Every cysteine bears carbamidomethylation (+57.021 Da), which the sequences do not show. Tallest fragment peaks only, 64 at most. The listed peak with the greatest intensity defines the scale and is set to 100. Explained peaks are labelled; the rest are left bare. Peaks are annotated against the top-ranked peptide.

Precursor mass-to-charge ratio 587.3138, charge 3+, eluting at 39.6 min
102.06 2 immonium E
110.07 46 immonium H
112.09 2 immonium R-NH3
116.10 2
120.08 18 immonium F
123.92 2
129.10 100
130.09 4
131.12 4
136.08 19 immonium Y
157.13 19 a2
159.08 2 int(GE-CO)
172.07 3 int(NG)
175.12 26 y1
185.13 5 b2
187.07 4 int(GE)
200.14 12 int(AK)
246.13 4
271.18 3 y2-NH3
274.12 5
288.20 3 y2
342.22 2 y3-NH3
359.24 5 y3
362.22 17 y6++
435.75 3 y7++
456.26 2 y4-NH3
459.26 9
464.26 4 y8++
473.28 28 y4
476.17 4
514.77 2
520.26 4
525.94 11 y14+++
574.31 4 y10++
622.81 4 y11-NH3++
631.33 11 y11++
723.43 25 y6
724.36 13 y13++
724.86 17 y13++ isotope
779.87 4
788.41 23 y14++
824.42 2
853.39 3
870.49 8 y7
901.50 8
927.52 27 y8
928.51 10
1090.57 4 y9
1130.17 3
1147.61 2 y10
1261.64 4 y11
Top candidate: LAKGENGYGFHLNAIR
Probability: 99%
Modifications: none
Chemical formula: C79H122N24O22
Theoretical neutral mass: 1758.9166 Da
Intensity explained: 69%
Backbone bonds with an ion: 12 of 15
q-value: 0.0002
Order not shown by the fragments: L1-A2, G4-E5, H11-L12

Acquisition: organism=Homo sapiens. Experimental condition: run type: fraction series; material: kidney cortex biopsy, pooled; fraction: gel slice 11. Digestion was done with trypsin. The mass spectrometer was Q Exactive HF.